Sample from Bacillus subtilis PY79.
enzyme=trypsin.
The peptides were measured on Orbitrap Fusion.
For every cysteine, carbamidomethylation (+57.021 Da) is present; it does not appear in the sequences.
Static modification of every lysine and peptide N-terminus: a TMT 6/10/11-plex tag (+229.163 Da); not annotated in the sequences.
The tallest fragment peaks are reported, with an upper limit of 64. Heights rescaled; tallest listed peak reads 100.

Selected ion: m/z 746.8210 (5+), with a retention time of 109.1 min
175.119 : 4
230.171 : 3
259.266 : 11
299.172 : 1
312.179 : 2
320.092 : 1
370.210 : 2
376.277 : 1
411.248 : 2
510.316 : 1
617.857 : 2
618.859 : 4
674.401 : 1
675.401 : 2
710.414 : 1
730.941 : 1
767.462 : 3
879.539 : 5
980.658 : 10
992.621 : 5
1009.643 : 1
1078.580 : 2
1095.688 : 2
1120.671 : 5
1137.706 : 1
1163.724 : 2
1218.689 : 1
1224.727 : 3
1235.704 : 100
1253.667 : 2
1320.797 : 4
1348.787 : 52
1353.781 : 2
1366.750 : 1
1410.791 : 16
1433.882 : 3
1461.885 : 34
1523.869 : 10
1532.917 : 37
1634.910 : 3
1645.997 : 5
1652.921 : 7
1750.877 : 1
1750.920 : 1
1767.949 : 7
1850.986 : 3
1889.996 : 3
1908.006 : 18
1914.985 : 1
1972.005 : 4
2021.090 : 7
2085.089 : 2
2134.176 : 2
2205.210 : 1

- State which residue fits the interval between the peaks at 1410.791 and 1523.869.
  The gap is 113.078, which matches leucine or isoleucine (L/I), residue mass 113.084.

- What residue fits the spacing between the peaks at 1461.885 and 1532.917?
  The residue matching the gap of 71.032 is alanine (A), residue mass 71.037.

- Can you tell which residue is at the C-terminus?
  R, that is, arginine.

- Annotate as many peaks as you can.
  y1 = 175.119, y2 = 312.179, y3 = 411.248, y4 = 510.316, y6 = 980.658, y7 = 1095.688, y8 = 1224.727, y9 = 1353.781, y10 = 1410.791, y11 = 1523.869, y12 = 1652.921, y13 = 1767.949, y14 = 1914.985, y15 = 1972.005, y16 = 2085.089, b3 = 879.539, b4 = 992.621, b5 = 1120.671, b6 = 1235.704, b7 = 1348.787, b8 = 1461.885, b9 = 1532.917, b10 = 1645.997, y12-18 = 1634.910, y13-17 = 1750.920, y14-64 = 1850.986, y15-64 = 1908.006, y16-64 = 2021.090, y17-64 = 2134.176, y18-64 = 2205.210, b6-17 = 1218.689, a7 = 1320.797, a8 = 1433.882, GM[Oxidation]D internal = 320.092, intact tag = 230.171

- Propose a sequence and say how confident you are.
  YKELQDIIAILGM[Oxidation]DELGEEDKLVVHR (high)

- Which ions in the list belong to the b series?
  b3, b4, b5, b6, b7, b8, b9 and b10.

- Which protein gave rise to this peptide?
  ATP synthase subunit beta (atpD, P37809), residues 377 to 402.

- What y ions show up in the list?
  y1, y2, y3, y4, y6, y7, y8, y9, y10, y11, y12, y13, y14, y15 and y16.

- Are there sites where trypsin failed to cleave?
  Uncut after K2 and K21; total 2.